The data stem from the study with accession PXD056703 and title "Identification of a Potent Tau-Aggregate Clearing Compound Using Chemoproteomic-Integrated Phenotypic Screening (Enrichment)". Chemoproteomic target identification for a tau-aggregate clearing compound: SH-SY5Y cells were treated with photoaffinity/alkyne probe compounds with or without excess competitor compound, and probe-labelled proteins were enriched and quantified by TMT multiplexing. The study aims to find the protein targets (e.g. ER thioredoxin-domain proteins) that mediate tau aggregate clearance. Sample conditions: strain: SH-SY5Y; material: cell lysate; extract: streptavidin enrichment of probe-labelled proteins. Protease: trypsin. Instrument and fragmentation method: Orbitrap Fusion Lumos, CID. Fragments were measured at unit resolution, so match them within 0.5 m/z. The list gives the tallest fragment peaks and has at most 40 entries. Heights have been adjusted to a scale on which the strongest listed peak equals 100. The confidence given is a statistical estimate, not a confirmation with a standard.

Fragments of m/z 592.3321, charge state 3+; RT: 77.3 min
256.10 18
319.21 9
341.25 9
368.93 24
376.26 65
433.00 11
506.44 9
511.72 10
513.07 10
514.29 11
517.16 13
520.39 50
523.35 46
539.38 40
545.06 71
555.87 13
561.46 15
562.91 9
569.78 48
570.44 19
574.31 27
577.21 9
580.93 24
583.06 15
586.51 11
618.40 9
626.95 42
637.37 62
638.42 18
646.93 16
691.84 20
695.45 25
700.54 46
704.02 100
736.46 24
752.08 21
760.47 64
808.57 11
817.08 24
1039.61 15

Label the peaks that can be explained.
376.26: y1 +K[+229.1629], 523.35: y2 +F, 637.37: y3 +N, 319.21: y3 2+, 736.46: y4 +V, 368.93: y4 2+, 433.00: y5 2+ +Q, 514.29: y6 2+ +Y, 583.06: y7 2+ +H, 646.93: y8 2+ +Q, 704.02: y9 2+ +N, 760.47: y10 2+ +L, 817.08: y11 2+ +L, 545.06: y11 3+, 256.10: b3 +AAL, 1039.61: b9, 520.39: b9 2+, 569.78: b10 2+ +V, 626.95: b11 2+ +N, 700.54: b12 2+ +F, 341.25: a4, 511.72: b9-NH3 2+ or b9-H2O 2+, 691.84: b12-NH3 2+ or b12-H2O 2+, 586.51: prec-H2O 3+, 638.42: y3 iso1

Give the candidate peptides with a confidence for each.
AALLNQHYQVNFK[+229.1629]
Probability correct: 99%

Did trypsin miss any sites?
The peptide contains none.